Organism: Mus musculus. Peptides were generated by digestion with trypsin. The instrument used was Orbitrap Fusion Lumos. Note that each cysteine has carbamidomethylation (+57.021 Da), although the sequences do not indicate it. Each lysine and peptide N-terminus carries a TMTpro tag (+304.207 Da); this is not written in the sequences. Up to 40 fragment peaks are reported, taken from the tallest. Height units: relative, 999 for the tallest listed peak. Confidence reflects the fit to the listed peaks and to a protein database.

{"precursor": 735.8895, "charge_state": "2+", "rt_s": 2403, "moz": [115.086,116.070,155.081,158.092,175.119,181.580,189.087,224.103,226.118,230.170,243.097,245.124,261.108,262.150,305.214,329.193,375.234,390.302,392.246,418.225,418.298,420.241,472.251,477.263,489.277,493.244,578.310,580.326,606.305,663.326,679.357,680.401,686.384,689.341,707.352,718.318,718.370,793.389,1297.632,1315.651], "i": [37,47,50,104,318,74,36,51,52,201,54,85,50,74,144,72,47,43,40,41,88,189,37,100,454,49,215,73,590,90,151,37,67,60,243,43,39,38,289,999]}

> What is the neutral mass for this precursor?
1469.764 Da = 2 × (m/z − 1.00728).

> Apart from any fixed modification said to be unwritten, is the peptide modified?
Negative.

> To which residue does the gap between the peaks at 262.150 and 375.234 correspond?
The observed gap, 113.084, agrees with the residue mass of leucine or isoleucine (L/I), 113.084.

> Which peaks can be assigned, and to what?
y1	175.12
y2	262.15
y3	375.23
y4	489.28
b1	392.25
b3	580.33
y1-NH3	158.09
y2-NH3	245.12
y4-NH3	472.25
intact tag	305.21

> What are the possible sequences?
STSVESSNLSR [99%]

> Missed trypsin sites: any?
Missed sites: 0.